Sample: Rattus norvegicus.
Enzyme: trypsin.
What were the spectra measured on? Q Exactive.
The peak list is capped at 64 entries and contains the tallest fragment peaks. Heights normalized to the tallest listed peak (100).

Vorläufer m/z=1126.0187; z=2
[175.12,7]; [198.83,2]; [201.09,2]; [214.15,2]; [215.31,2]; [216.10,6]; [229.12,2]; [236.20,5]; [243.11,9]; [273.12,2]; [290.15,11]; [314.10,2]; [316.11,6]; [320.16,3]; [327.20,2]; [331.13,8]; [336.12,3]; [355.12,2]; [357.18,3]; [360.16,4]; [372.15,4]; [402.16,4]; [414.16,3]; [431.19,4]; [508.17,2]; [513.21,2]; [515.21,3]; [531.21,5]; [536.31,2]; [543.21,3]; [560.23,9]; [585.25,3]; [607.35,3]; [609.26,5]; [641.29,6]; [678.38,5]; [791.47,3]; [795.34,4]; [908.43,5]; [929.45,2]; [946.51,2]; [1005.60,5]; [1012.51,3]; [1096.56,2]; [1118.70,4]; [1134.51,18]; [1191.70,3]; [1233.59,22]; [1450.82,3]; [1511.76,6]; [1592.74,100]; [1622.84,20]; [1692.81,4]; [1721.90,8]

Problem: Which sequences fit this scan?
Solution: TSNQEVPFDVPELWFGDDR
Certainty: 99%
Competing matches: none close

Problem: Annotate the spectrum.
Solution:
175.12  y1
290.15  y2
609.26  y5
795.34  y6
908.43  y7
1233.59  y10
1592.74  y13
431.19  b4
560.23  b5
273.12  y2-NH3
414.16  b4-NH3
543.21  b5-NH3
641.29  b6-H2O
229.12  int(EV)
243.11  int(NQ)
357.18  int(QEV)
360.16  int(PFD)
372.15  int(NQE)
Likely interfering peptide: SQDAEVGDGTTSVTLLAAEFLK, 2+, precursor 1126.57. Ions: b2 216.10, b3 331.13, b4 402.16, b5 531.21, y4 536.31, y6 678.38, y7 791.47, y9 1005.60, y11 1191.70, y14 1450.82